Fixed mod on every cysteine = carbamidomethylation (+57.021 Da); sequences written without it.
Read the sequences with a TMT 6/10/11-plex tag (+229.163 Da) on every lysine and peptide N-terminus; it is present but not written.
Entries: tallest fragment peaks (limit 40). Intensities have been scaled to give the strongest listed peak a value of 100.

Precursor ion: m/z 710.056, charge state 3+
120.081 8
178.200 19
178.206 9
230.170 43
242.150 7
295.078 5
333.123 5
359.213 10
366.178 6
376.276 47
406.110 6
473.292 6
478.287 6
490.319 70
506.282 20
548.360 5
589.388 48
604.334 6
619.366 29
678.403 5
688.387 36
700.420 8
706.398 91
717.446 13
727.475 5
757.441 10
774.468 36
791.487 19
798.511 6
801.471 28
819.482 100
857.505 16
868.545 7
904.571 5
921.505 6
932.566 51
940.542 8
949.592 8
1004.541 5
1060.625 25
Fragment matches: 376.276 -> y1 | 490.319 -> y2 | 589.388 -> y3 | 717.446 -> y4 | 774.468 -> y5 | 921.505 -> y6 | 359.213 -> b1 | 506.282 -> b2 | 619.366 -> b3 | 706.398 -> b4 | 819.482 -> b5 | 932.566 -> b6 | 1060.625 -> b7 | 473.292 -> y2-NH3 | 700.420 -> y4-NH3 | 757.441 -> y5-NH3 | 857.505 -> y6-CH4SO | 1004.541 -> y7-CH4SO | 688.387 -> b4-H2O | 801.471 -> b5-H2O | 478.287 -> a2 | 678.403 -> a4 | 791.487 -> a5 | 904.571 -> a6 | 242.150 -> int LQ | 295.078 -> int M[Oxidation]M[Oxidation] | 333.123 -> int M[Oxidation]GQ | 120.081 -> imm F | 230.170 -> whole tag
Sequence: EFLSLLQM[Oxidation]M[Oxidation]GQVNK (high, 99%)
Theoretical neutral mass: 2127.1474 Da
Bonds covered: 13 of 13
Source protein: Cytochrome P450 2A12 (Cyp2a12, P56593)
Position in protein: 196-209
Protein's organism: Mus musculus
Measured neutral mass: 2127.146 Da

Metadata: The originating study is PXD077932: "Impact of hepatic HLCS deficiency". Source organism: Mus musculus. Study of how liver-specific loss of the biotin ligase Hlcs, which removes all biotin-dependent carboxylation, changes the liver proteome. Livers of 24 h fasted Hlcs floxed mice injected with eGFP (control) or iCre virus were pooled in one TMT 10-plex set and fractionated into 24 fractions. Sample conditions: run type: fraction series; material: liver; genotype: Hlcs floxed; time: 24 h fasted; tmt mix: eGFP-injected control and iCre-injected Hlcs liver knockout; fraction: 12. Proteolysis was carried out with trypsin. Instrument and fragmentation method: Orbitrap Fusion Lumos, HCD.